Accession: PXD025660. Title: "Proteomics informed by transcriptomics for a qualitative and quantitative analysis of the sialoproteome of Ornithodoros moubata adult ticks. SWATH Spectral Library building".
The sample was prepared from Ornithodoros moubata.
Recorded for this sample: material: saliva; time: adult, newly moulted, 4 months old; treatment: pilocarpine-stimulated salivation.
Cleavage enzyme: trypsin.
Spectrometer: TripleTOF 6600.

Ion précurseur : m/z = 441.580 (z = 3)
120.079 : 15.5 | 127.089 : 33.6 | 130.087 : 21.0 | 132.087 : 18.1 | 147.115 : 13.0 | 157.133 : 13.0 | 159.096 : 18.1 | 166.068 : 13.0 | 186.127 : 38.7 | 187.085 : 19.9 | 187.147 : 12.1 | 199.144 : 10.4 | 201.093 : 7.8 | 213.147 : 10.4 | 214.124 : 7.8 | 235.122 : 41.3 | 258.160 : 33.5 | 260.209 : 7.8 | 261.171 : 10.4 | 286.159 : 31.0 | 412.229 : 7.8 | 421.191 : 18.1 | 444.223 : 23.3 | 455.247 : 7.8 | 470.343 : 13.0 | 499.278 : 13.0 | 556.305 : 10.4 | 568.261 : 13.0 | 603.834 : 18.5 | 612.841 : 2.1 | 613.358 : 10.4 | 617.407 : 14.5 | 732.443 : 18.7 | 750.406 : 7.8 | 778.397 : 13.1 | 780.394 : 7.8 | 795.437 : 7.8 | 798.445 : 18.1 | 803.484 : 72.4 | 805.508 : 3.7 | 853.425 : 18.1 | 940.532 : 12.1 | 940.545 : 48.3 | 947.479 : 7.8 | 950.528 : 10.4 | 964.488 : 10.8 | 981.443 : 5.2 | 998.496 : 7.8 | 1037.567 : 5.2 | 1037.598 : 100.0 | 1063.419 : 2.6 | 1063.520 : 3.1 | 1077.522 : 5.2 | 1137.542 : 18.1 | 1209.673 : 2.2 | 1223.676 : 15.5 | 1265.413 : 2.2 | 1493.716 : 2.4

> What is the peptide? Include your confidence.
VWPHADFPLIK
Conf.: very high, 99%

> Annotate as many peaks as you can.
- y7, 803.48
- a2, 258.16
- b2, 286.16
- y1-NH3, 130.09
- y6, 732.44
- y10-NH3^2+, 603.83
- W immonium, 159.10
- int PHAD, 421.19
- b7, 853.43
- F immonium, 120.08
- y10, 1223.68
- y5, 617.41
- y1, 147.12
- y4, 470.34
- int PHADF, 568.26
- y8, 940.53
- y3^2+, 187.15
- y2, 260.21
- y9, 1037.57
- b9, 1063.52

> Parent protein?
Catalase (A0A1Z5L6V6), residues 299 to 309.

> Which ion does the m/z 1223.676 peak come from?
For m/z 1223.676, the assignment is y10: the last 10 residues (WPHADFPLIK), charge 1+.